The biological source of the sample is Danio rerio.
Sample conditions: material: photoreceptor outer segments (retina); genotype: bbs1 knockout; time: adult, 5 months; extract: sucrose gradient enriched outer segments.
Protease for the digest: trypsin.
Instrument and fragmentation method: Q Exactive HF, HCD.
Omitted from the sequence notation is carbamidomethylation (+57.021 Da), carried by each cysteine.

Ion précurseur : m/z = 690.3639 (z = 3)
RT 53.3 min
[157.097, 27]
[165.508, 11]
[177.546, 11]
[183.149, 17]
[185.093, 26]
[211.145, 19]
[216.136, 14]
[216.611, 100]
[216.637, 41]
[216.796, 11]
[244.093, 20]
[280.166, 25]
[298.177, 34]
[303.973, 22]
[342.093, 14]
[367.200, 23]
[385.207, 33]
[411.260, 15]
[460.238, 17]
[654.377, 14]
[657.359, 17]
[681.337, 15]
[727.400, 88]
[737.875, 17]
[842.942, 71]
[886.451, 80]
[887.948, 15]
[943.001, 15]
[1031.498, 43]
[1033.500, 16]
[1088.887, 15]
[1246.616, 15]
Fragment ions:
460.238	y4
1031.498	y10
1246.616	y12
681.337	y13^2
737.875	y14^2
842.942	y16^2
886.451	y17^2
943.001	y18^2
185.093	b2
298.177	b3
385.207	b4
216.136	y2-18
280.166	b3-18
367.200	b4-18
157.097	a2
183.149	int PI-28
211.145	int PI
411.260	int ISPI
Possible peptides:
* SPISPILDSKPTTNGTPESK: probable
Mods: none | Chemical formula: C89H149N23O33 | Monoisotopic mass: 2068.0688 Da | Mass error: +0.5 ppm | Intensity explained: 56% | Bonds covered: 8 of 19 | Protein's organism: Danio rerio